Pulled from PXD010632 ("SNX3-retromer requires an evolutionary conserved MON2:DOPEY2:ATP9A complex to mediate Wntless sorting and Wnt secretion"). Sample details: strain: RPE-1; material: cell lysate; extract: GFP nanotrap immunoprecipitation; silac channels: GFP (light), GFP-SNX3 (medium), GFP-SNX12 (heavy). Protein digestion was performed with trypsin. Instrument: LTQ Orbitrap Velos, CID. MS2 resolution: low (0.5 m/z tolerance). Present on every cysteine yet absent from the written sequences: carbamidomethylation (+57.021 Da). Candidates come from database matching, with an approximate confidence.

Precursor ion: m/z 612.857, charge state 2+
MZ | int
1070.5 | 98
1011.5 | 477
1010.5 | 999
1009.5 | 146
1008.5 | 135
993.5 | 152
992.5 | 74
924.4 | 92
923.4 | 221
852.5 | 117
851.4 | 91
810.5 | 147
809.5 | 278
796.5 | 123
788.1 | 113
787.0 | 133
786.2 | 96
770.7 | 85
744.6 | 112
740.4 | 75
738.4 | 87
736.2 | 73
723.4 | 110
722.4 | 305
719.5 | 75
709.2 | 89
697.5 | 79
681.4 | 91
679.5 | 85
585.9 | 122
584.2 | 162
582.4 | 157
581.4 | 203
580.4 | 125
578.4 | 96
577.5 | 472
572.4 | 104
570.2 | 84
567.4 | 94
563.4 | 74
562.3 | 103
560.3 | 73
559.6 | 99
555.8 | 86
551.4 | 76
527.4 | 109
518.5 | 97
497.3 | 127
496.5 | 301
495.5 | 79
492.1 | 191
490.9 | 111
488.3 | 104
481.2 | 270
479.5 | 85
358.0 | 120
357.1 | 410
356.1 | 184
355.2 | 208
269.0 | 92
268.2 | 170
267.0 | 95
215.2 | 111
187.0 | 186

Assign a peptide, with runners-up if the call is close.
1. TLSNSLQNVIK[Label:13C(6)15N(2)] (99%)

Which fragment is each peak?
* 187.0 = a2
* 215.2 = b2
* 268.2 = y2
* 481.2 = y4
* 562.3 = y10++
* 722.4 = y6
* 723.4 = y6 13C
* 809.5 = y7
* 810.5 = y7 13C
* 923.4 = y8
* 924.4 = y8 13C
* 992.5 = y9-H2O
* 993.5 = y9-NH3
* 1010.5 = y9
* 1011.5 = y9 13C
* 1070.5 = b10